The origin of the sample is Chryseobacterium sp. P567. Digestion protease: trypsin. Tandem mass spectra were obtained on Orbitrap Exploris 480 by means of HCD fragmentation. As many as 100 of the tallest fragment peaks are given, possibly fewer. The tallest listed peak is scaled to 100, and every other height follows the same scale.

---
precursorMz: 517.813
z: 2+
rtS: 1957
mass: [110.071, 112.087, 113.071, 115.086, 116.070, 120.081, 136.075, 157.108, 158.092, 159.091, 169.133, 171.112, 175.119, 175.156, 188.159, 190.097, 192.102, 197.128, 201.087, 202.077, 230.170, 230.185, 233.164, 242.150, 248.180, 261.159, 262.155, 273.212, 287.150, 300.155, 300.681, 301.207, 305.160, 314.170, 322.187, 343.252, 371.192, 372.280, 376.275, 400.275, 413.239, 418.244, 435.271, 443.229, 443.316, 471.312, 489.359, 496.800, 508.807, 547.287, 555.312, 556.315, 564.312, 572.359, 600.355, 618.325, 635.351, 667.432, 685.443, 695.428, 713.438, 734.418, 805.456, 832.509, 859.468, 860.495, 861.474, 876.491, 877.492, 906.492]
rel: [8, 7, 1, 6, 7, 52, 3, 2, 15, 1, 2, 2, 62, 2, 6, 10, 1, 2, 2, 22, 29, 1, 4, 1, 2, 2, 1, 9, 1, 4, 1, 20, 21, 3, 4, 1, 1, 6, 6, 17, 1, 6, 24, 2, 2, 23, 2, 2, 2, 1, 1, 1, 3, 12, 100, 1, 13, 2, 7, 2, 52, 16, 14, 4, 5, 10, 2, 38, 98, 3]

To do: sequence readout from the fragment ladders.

The precursor, m/z 517.813 with charge state 2+, has neutral mass 1033.611 Da.

Take water plus a proton (19.018) as the start and read the y series from the C-terminus:
y1 175.119: +156.101 = R
y2 322.187: +147.068 = F
y3 435.271: +113.084 = L/I
y4 564.312: +129.041 = E
y5 635.351: +71.039 = A
y6 734.418: +99.067 = V
Mass difference, last y ion to MH+: 300.20 = A with the terminal +229.16

Take a proton (1.007) as the start and read the b series from the N-terminus:
b1 301.207: +300.200 = A with the terminal +229.16
b2 400.275: +99.068 = V
b3 471.312: +71.037 = A
b4 600.355: +129.043 = E
b5 713.438: +113.083 = L/I
Whole peptide (MH+, less water) minus the last b ion: 303.17 = a gap that fits F + R (order open)

Peptide match (tmt)-AVAELFR; calc. mass 1033.612 Da. Caveat: nothing in these steps tells L from I.

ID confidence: 99%
Annotation: [(175.119, "y1"), (322.187, "y2"), (435.271, "y3"), (564.312, "y4"), (635.351, "y5"), (734.418, "y6"), (301.207, "b1"), (400.275, "b2"), (471.312, "b3"), (600.355, "b4"), (713.438, "b5"), (157.108, "y1-H2O"), (158.092, "y1-NH3"), (305.160, "y2-NH3"), (418.244, "y3-NH3"), (547.287, "y4-NH3"), (618.325, "y5-NH3"), (695.428, "b5-H2O"), (273.212, "a1"), (372.280, "a2"), (443.316, "a3"), (572.359, "a4"), (685.443, "a5"), (508.807, "prec-H2O²⁺"), (171.112, "internal-VA"), (201.087, "internal-AE"), (233.164, "internal-LF-CO"), (261.159, "internal-LF"), (300.155, "internal-VAE"), (314.170, "internal-AEL"), (413.239, "internal-VAEL"), (112.087, "Imm-R-NH3"), (120.081, "Imm-F"), (230.170, "tag ion")]